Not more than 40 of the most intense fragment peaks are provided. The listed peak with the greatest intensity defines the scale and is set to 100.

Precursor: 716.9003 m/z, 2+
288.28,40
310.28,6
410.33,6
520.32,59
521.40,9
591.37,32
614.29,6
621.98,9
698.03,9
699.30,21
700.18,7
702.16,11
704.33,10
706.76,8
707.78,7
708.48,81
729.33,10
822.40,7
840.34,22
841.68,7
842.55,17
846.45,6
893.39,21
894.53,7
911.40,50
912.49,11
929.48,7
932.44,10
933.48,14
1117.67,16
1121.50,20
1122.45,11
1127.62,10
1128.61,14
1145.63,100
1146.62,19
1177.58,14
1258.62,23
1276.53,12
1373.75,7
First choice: RVLMSAALSSELR
Estimated confidence: 0.99
Modified residues: none
Calculated monoisotopic mass: 1431.7868 Da
Precursor mass error: -0.5 ppm
Matched intensity: 52%
Measured neutral mass: 1431.786 Da
Order not fixed by the main ion series: L3-M4, S10-E11
Ion assignments:
288.28,40 <y2>
310.28,6 <none>
410.33,6 <none>
520.32,59 <none>
521.40,9 <none>
591.37,32 <y5>
614.29,6 <none>
621.98,9 <none>
698.03,9 <none>
699.30,21 <none>
700.18,7 <none>
702.16,11 <none>
704.33,10 <y6>
706.76,8 <none>
707.78,7 <none>
708.48,81 <none>
729.33,10 <b7>
822.40,7 <none>
840.34,22 <none>
841.68,7 <none>
842.55,17 <b8>
846.45,6 <y8>
893.39,21 <none>
894.53,7 <none>
911.40,50 <b9-H2O>
912.49,11 <none>
929.48,7 <b9>
932.44,10 <none>
933.48,14 <y9>
1117.67,16 <a11>
1121.50,20 <none>
1122.45,11 <none>
1127.62,10 <b11-H2O>
1128.61,14 <b11-NH3>
1145.63,100 <b11>
1146.62,19 <b11 13C>
1177.58,14 <y11>
1258.62,23 <b12>
1276.53,12 <y12>
1373.75,7 <none>

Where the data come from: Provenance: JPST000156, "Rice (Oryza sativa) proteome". The origin of the sample is Oryza sativa. Conditions of this sample: material: undifferentiated cultured cells; extract: tryptic digest. Enzyme used for proteolysis: trypsin. The instrument was LTQ Orbitrap. The fragment scans are low resolution (about ±0.5 m/z).